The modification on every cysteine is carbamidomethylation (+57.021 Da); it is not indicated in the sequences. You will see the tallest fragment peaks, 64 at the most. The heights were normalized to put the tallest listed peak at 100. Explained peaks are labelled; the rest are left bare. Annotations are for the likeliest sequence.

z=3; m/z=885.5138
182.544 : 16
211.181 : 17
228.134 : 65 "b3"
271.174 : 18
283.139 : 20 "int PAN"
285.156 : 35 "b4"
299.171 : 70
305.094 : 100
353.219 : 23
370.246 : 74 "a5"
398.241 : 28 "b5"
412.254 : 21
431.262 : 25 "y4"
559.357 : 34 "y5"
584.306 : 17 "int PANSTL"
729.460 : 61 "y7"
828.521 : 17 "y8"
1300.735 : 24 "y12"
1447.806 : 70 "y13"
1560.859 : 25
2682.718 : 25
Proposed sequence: AVGGIIPANSTLIFETELVGIKGVQK
Est. probability: 90%
Mods: none | Elemental formula: C121H204N30O36 | Precursor error: +5.3 ppm | Intensity explained: 60% | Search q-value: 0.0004 | From protein: peptidylprolyl isomerase (SMACR_04446, A0A8S8ZUN0) | Species: Sordaria macrospora | Precursor neutral mass: 2653.520 Da

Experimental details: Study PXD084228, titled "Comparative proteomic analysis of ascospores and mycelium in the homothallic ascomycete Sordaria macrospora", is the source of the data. Sample source (organism): Sordaria macrospora. The sample: genotype: wild type; medium: SWG medium. Digest: trypsin. Run on Q Exactive HF, fragmented with HCD.